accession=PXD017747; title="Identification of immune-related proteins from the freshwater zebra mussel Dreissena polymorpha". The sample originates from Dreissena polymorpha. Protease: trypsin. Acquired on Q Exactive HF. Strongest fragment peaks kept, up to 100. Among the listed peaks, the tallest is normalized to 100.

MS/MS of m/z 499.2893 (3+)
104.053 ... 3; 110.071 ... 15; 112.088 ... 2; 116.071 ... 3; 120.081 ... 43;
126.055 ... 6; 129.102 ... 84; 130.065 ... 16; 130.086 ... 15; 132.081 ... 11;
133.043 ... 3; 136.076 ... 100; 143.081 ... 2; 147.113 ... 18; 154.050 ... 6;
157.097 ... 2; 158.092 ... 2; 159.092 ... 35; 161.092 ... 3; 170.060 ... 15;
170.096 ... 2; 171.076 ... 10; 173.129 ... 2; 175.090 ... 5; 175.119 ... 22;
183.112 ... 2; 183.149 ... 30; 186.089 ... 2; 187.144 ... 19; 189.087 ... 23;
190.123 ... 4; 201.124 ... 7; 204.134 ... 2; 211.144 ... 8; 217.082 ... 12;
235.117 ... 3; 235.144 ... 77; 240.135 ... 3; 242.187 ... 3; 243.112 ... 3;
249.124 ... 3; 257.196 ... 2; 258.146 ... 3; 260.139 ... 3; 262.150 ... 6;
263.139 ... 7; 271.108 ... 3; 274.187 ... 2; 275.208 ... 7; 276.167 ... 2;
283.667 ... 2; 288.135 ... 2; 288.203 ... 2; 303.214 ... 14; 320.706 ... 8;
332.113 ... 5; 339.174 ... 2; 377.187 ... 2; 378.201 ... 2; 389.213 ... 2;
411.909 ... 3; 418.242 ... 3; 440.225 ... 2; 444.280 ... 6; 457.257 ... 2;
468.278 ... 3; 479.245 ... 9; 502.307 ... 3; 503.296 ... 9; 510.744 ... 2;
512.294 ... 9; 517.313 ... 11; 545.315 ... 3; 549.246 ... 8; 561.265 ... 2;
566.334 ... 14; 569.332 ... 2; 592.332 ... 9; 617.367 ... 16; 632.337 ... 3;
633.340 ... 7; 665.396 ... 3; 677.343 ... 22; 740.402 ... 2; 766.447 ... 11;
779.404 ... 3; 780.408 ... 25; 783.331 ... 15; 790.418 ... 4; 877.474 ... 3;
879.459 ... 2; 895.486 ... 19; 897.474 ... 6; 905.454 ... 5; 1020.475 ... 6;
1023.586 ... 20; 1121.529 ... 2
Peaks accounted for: 147.113 -> y(1), 275.208 -> y(2), 566.334 -> y(5), 283.667 -> y(5)(2+), 665.396 -> y(6), 766.447 -> y(7), 895.486 -> y(8), 1023.586 -> y(9), 512.294 -> y(9)(2+), 617.367 -> y(11)(2+), 411.909 -> y(11)(3+), 263.139 -> b(2), 129.102 -> y(1)-18, 130.086 -> y(1)-17, 257.196 -> y(2)-18, 877.474 -> y(8)-18, 503.296 -> y(9)-18(2+), 457.257 -> b(8)-17(2+), 235.144 -> a(2), 468.278 -> int PLKE, 569.332 -> int PLKET, 120.081 -> F immonium, 136.076 -> Y immonium
Peptide matches: {"YVPLKETVSGFKK": "very strong, 99%"}
Formula: C71H114N16O19 | Monoisotopic mass: 1494.8446 Da | Explained intensity: 48% | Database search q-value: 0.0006 | Precursor neutral mass: 1494.846 Da | Stretches of unproven order: Y1-V2, P3-L4, S9-F11
Probably mixed in: WTSTDDIC(cam)VDRK, 3+, precursor 499.23. Ions: 288.135 -> b(2), 303.214 -> y(2), 418.242 -> y(3), 517.313 -> y(4), 677.343 -> y(5), 790.418 -> y(6), 905.454 -> y(7), 1020.475 -> y(8), 1121.529 -> y(9)